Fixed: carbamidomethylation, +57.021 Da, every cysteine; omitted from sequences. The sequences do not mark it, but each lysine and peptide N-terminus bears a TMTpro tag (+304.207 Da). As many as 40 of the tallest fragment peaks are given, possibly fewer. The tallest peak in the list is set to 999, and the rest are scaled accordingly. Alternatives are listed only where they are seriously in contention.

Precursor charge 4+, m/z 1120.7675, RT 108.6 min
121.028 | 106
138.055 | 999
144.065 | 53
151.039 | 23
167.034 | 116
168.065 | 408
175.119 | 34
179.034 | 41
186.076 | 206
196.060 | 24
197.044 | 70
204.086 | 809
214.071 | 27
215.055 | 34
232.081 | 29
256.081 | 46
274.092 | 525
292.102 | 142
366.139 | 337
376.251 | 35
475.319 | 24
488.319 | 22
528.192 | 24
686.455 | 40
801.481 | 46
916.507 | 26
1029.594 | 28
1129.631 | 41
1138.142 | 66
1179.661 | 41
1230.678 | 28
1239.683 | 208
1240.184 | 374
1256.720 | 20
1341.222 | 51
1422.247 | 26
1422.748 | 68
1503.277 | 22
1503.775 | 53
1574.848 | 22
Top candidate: AVN(+2204.77)ITSENLIDDVVSLIR
P(correct): 90%
Other candidates: none
Modifications: an N-glycan of composition HexNAc4Hex5NeuAc2 on N3 | Elemental formula: C177[13C]7H308N30[15N]2O94 | Precursor mass error: -1.6 ppm | Cleavages seen: 9 of 17 | From protein: Complement component C9 (C9, P02748) | Location: 413-430 | Neutral mass: 4479.041 Da
Labelled peaks:
138.055,HexNAc fragment
144.065,HexNAc fragment
168.065,HexNAc-2H2O
175.119,y1
186.076,HexNAc-H2O
204.086,HexNAc
274.092,NeuAc-H2O
292.102,NeuAc
366.139,HexHexNAc
376.251,b1
475.319,b2
488.319,y4
528.192,Hex2HexNAc
686.455,y6
801.481,y7
916.507,y8
1029.594,y9
1138.142,Y0^2
1239.683,y11-NH3
1256.720,y11
1341.222,Y2^2
1422.247,Y3^2
1422.748,Y3^2+i
1503.277,Y4^2
1503.775,Y4^2+i

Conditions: Taxonomy: Homo sapiens. The peptides result from digestion with trypsin. Instrument: Orbitrap Exploris 480 (fragmentation by HCD).